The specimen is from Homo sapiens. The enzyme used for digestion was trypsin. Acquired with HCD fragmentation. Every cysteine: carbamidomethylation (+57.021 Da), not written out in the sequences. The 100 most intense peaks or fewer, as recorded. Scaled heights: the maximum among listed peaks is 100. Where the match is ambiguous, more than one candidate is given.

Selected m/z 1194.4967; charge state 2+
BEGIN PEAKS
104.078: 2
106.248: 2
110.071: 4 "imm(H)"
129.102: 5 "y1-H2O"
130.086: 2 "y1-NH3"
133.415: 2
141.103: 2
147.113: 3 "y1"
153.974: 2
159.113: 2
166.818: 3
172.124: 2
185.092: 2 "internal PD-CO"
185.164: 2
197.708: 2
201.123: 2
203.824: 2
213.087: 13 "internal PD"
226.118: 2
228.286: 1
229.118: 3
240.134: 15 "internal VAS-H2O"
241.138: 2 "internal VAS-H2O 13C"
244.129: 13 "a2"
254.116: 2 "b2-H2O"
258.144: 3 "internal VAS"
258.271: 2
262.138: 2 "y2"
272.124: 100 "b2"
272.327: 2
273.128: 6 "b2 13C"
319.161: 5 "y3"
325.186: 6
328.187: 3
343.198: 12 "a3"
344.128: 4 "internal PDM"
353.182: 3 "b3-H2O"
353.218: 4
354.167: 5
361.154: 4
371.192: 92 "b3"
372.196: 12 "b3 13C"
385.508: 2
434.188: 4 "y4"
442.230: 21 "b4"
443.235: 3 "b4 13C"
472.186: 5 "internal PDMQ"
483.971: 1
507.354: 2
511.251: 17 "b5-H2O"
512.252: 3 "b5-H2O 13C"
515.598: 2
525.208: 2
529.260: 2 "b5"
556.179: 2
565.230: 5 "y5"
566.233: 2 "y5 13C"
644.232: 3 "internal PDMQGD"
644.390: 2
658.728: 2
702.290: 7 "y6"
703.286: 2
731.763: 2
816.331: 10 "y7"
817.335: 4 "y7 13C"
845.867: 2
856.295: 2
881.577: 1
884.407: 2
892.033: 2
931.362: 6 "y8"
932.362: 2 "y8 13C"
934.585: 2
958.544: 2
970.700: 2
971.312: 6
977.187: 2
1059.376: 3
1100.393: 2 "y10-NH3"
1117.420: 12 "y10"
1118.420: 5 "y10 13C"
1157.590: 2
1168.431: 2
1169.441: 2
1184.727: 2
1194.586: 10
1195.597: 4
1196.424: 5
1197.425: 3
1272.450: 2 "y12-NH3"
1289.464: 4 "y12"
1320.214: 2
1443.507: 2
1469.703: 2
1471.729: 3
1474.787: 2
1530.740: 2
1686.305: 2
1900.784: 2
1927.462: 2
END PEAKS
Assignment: [Carbamyl]-DLVASVPDMQGDGEDNHMDGDK
Reliability: 99%
Modified residues: carbamylation on the N-terminus
Calculated mass: 2386.9642 Da
Intensity explained: 75%
Bonds covered: 14 of 21
Protein match: Dr1-associated corepressor (DRAP1, Q14919)
Species: Homo sapiens
Precursor neutral mass: 2386.979 Da
Order not shown by the fragments: D1-L2, V6-Q10, G11-D12, G13-E14